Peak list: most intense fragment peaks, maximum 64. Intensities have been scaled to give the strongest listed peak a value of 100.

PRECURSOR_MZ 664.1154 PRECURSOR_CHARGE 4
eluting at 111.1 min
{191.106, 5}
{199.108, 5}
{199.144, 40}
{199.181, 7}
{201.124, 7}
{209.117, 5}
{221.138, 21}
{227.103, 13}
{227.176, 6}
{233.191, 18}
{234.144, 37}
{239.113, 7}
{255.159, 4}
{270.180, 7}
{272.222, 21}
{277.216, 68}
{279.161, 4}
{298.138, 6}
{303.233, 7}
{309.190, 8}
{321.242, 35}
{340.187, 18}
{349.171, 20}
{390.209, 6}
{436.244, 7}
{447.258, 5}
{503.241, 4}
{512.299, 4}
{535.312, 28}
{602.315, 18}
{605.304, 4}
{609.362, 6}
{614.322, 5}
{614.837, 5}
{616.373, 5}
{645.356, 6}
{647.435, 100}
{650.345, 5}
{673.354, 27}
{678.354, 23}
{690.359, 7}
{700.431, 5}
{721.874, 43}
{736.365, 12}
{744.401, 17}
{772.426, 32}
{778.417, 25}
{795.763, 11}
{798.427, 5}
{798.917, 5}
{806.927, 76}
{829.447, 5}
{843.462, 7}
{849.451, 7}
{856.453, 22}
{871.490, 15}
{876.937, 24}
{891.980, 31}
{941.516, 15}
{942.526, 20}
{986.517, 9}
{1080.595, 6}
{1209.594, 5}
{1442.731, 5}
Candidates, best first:
* VVAPELYVAVGISGAIQHLAGMKDSK (firm)
Modifications: none | Theoretical neutral mass: 2652.4309 Da | Share of listed intensity explained: 54% | Bonds covered: 16 of 25 | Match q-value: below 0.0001 | Source protein: Electron transfer flavoprotein subunit alpha (etfA, P38974) | Protein positions: 247-272 | Residues whose order the peaks leave open: P4-L6, G14-A15, I16-Q17, A20-K23, S25-K26
Annotated peaks:
199.108,internal PE-CO
199.144,b2
201.124,internal IS
227.103,internal PE
234.144,y2
270.180,b3
298.138,internal APE
340.187,internal PEL
349.171,y3
447.258,internal LYVA
602.315,internal PELYV
609.362,b6
614.322,y11++
673.354,internal PELYVA
678.354,y13++
721.874,y14++
736.365,y7
772.426,b7
778.417,y15++
806.927,y16++
849.451,y8
856.453,y17++
871.490,b8
891.980,y18++
941.516,y19++
942.526,b9
986.517,y9
1080.595,b11-H2O
1442.731,y14

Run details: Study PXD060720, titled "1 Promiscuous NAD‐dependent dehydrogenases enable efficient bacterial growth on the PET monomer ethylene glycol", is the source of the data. The sample was prepared from Paracoccus denitrificans SD1. Conditions of this sample: material: cells. Proteolysis: trypsin. Which instrument and fragmentation? Orbitrap Exploris 480 and HCD.